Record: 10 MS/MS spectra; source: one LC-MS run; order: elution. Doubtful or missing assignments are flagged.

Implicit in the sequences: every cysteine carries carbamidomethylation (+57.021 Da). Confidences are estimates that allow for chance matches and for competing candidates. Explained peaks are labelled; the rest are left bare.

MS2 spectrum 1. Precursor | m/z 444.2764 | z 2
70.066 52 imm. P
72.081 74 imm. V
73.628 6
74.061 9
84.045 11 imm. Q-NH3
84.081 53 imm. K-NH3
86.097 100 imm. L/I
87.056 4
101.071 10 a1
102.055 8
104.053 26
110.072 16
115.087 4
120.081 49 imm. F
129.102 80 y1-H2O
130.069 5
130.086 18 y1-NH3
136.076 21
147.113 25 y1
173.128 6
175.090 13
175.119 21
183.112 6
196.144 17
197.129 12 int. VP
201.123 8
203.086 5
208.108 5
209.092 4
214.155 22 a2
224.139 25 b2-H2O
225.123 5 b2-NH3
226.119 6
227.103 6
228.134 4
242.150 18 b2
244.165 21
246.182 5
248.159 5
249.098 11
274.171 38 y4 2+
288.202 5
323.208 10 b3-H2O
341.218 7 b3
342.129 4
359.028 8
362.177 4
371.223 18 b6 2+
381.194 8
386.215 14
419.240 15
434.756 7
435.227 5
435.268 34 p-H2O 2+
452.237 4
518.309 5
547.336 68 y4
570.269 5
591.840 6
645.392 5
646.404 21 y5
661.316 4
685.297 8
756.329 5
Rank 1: QLVPFRK (60%) / another sequence or form (40%)
Neutral mass: 886.538 Da

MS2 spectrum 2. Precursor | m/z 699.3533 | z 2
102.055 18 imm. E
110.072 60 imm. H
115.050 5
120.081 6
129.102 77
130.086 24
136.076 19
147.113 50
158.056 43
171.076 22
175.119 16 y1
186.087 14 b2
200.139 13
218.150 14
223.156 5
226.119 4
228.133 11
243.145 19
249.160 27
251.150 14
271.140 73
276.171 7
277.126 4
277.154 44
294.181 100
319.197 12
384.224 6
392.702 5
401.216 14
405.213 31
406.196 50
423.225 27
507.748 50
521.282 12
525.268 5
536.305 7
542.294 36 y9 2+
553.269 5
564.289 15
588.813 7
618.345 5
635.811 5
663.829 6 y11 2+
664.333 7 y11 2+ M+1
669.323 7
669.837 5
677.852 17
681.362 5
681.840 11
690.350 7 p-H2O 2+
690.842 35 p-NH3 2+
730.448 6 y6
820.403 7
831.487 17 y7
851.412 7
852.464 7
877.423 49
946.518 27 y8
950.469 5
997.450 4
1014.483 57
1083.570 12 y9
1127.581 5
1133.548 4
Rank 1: ANEHDTSELLLR (90%)
Chemical formula: C58H96N18O22 | Neutral mass: 1396.692 Da | Order not shown by the fragments: S7-L11

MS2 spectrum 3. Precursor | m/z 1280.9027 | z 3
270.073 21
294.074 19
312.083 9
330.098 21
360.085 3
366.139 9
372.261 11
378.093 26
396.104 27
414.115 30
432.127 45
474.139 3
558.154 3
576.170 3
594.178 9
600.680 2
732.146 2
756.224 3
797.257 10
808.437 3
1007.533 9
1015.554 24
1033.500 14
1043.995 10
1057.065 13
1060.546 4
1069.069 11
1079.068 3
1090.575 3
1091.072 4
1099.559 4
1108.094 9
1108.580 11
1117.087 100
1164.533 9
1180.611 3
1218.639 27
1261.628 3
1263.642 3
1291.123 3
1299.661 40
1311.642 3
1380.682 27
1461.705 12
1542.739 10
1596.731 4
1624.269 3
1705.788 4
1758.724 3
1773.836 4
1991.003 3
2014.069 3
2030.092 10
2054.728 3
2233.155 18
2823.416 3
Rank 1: not identified
Neutral mass: 3839.686 Da

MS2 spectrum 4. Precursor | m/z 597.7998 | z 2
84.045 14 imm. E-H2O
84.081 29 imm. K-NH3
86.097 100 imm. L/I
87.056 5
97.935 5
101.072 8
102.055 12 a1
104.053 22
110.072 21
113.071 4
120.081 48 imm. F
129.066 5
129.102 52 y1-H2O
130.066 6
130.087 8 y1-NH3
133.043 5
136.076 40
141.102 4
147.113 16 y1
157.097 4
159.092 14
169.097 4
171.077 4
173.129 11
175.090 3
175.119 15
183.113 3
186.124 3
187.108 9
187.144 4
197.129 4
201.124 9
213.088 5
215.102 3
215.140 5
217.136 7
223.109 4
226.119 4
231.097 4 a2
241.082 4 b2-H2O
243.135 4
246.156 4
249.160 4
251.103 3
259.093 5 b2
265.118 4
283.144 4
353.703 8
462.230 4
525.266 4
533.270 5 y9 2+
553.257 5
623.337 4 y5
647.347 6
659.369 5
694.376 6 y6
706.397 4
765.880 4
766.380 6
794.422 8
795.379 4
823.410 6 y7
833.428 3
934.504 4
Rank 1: EEIEAFSIEK (80%) / another sequence or form (20%)
Neutral mass: 1193.585 Da

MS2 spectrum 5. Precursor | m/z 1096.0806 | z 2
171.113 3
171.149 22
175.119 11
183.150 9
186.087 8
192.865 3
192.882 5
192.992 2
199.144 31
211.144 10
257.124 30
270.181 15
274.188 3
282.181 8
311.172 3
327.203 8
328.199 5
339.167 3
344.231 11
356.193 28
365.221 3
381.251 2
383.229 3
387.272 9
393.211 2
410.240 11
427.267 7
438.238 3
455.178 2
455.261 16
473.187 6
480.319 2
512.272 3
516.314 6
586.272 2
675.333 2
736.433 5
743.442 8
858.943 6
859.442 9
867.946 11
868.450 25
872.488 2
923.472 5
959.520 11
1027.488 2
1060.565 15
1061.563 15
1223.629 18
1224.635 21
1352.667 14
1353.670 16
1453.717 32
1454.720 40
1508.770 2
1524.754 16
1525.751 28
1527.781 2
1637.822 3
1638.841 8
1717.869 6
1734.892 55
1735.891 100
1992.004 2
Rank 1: none found
Neutral mass: 2190.147 Da

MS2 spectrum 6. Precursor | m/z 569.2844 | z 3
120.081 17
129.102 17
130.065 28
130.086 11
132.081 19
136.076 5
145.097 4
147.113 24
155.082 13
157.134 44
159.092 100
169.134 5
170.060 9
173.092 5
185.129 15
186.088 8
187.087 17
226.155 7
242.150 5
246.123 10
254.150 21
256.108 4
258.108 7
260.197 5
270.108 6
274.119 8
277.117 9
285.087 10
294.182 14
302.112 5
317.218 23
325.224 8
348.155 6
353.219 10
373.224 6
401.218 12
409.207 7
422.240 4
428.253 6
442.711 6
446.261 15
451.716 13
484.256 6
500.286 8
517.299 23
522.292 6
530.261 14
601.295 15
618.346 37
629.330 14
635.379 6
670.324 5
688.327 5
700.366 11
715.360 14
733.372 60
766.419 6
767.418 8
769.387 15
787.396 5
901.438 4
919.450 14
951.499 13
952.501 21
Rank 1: no reliable match
Neutral mass: 1704.831 Da
Several fragments fit a peptide of similar m/z: ALGQMLLDFK, charge 2, m/z 568.32; its peaks: y1 147.113, b2 185.129, b3 242.150, y2 294.182, y3 409.207, y4 522.292, y5 635.379, y6 766.419, y8 951.499

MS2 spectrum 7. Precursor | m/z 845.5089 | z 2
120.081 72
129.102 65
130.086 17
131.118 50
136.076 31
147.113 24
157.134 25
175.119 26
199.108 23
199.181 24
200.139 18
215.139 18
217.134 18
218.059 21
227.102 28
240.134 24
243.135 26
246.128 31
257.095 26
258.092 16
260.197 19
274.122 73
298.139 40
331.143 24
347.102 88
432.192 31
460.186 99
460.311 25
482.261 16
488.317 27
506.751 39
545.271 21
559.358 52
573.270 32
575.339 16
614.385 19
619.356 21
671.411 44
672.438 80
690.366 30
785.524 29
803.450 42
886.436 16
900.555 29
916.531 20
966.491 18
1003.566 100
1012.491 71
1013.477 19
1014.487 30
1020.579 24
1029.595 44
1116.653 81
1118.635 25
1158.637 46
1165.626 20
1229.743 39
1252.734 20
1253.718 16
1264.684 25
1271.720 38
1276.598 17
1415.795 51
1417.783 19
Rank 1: unknown
Neutral mass: 1689.003 Da

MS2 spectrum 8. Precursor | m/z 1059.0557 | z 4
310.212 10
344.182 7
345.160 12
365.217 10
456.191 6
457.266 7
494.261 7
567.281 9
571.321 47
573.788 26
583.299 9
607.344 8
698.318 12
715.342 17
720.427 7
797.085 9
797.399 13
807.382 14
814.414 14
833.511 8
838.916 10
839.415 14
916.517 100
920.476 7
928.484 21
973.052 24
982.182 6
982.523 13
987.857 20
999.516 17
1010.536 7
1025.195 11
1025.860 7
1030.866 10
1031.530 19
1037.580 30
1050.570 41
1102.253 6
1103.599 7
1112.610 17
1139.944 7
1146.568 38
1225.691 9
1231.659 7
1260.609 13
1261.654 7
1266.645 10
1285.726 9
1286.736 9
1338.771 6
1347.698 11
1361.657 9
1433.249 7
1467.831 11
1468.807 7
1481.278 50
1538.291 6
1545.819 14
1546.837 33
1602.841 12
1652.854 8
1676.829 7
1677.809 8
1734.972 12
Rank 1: unidentified
Neutral mass: 4232.194 Da

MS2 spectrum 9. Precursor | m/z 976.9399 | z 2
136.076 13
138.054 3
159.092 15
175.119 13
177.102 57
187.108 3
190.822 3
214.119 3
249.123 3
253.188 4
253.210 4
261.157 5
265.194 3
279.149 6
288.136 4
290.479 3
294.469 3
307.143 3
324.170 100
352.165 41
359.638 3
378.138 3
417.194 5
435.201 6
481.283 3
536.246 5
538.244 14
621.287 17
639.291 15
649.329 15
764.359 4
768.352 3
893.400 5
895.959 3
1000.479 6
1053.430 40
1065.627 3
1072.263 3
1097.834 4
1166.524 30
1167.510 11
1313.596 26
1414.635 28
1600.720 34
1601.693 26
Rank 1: unknown
Neutral mass: 1951.865 Da

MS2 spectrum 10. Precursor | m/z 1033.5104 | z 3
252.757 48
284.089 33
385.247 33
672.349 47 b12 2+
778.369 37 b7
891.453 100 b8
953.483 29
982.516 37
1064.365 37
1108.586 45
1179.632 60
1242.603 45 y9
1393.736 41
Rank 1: IPVEHSDLPINQVADDICELFEEFLR (60%) / another sequence or form (40%)
Neutral mass: 3097.509 Da

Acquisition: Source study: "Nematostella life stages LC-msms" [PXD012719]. organism=Nematostella vectensis. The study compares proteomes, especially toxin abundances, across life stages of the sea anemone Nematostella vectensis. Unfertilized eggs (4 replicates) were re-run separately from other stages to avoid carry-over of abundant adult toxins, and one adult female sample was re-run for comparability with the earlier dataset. Protease for the digest: trypsin. Run on Q Exactive, fragmented with HCD.